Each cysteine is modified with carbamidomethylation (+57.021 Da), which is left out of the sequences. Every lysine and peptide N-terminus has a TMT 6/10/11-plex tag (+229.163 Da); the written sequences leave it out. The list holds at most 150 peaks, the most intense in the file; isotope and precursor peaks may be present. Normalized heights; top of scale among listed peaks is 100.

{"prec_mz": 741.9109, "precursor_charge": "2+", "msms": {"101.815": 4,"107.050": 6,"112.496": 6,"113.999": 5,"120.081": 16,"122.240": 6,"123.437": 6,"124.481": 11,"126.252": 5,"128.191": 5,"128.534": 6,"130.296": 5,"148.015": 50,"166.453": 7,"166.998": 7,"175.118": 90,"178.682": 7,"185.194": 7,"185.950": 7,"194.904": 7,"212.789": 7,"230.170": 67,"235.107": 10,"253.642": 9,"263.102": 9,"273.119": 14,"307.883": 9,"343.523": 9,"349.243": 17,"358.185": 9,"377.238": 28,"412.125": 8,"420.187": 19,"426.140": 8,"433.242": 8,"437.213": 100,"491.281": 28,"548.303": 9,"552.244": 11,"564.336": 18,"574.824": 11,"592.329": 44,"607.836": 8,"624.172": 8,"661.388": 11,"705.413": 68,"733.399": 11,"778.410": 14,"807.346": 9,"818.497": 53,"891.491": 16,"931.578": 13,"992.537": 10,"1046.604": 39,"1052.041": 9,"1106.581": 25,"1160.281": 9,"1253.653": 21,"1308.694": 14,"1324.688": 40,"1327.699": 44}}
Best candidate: FNTILIDFDR
How sure: very high, 99%
Mods: only the fixed ones; Monoisotopic mass: 1481.8081 Da; Precursor error: -0.6 ppm; Bond coverage: 8 of 9; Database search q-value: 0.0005; Neutral mass: 1481.807 Da
Marked peaks: 175.118: y1; 437.213: y3; 552.244: y4; 778.410: y6; 891.491: y7; 992.537: y8; 1106.581: y9; 377.238: b1; 491.281: b2; 592.329: b3; 705.413: b4; 818.497: b5; 931.578: b6; 1046.604: b7; 1308.694: b9; 273.119: y2-NH3; 420.187: y3-NH3; 349.243: a1; 564.336: a3; 733.399: prec-NH3++; 235.107: internal DF-CO; 263.102: internal DF; 120.081: imm(F); 230.170: cleaved tag

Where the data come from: Proteolysis was carried out with trypsin. MS instrument: Orbitrap Fusion Lumos.